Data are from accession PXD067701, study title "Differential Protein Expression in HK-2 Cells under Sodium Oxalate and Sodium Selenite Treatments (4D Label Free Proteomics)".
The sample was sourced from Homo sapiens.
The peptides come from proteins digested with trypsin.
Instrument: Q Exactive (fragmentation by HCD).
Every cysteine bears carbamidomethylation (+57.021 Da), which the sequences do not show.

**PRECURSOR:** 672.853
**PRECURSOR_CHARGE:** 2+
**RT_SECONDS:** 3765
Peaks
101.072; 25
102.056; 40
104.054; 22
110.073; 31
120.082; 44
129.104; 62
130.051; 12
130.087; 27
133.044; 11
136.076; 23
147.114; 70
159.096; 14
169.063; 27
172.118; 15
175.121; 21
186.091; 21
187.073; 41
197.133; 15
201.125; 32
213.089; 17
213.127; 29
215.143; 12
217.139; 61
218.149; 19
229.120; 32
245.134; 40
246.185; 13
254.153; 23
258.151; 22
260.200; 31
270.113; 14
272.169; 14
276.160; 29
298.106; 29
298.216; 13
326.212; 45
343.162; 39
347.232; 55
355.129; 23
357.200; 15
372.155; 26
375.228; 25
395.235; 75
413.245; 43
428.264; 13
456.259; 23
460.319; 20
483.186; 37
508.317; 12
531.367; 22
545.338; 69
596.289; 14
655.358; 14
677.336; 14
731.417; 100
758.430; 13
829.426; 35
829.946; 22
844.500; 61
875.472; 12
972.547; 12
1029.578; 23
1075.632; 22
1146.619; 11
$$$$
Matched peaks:
y1	147.114
y2	276.160
y3	375.228
y5	545.338
y6	731.417
y7	844.500
y8	972.547
y9	1029.578
b2	187.073
y1-H2O	129.104
y1-NH3	130.087
y2-H2O	258.151
y6-H2O^2	357.200
b2-H2O	169.063
b3-H2O	298.106
b4-H2O	355.129
b5-H2O	483.186
a1	102.056
internal-GEGQ	372.155
Q immonium	101.072
W immonium	159.096
Best hit: EGEGQIWGLVEK - high, 99%
Chemical formula: C60H93N15O20
Precursor neutral mass: 1343.691 Da
Peptide ends: one end was not made by the enzyme
Order not fixed by the main ion series: E1-G2, G8-L9